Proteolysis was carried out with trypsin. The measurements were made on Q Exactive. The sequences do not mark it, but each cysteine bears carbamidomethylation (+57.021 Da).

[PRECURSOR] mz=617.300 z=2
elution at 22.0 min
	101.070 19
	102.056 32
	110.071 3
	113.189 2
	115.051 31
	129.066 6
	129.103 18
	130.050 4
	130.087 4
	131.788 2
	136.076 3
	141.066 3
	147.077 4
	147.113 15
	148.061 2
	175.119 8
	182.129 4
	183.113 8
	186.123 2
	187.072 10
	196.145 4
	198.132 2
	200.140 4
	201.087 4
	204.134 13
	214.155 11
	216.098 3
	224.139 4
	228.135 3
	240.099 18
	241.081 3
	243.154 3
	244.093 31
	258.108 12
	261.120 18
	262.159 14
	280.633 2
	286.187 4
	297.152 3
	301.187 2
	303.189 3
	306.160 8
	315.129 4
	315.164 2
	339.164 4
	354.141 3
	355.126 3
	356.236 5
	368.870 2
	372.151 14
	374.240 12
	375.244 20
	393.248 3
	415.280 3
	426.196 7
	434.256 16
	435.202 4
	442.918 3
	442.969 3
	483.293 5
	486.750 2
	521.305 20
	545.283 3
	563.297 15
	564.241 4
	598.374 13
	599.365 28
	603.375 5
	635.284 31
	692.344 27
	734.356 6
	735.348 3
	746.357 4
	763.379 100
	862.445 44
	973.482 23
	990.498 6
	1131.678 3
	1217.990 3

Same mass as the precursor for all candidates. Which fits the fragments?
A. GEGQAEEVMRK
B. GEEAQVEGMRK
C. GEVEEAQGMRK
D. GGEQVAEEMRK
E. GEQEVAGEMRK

Candidate D. Matched ions (b and y): 7 for A, 3 for B, 3 for C, 10 for D and 5 for E.

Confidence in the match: 0.99
Peak assignments: immonium Q = 101.070; immonium E = 102.056; b2 = 115.051; y1-H2O = 129.103; y1-NH3 = 130.087; y1 = 147.113; GE internal = 187.072; QV-CO internal = 200.140; AE internal = 201.087; a3 = 216.098; QV internal = 228.135; EQ-H2O internal = 240.099; b3 = 244.093; EQ internal = 258.108; y2-NH3 = 286.187; GEQ internal = 315.129; b4-H2O = 354.141; b4-NH3 = 355.126; b4 = 372.151; y3 = 434.256; y8-H2O++ = 486.750; y4-H2O = 545.283; y4 = 563.297; y5 = 692.344; y6-NH3 = 746.357; y6 = 763.379; y7 = 862.445; y8-NH3 = 973.482; y8 = 990.498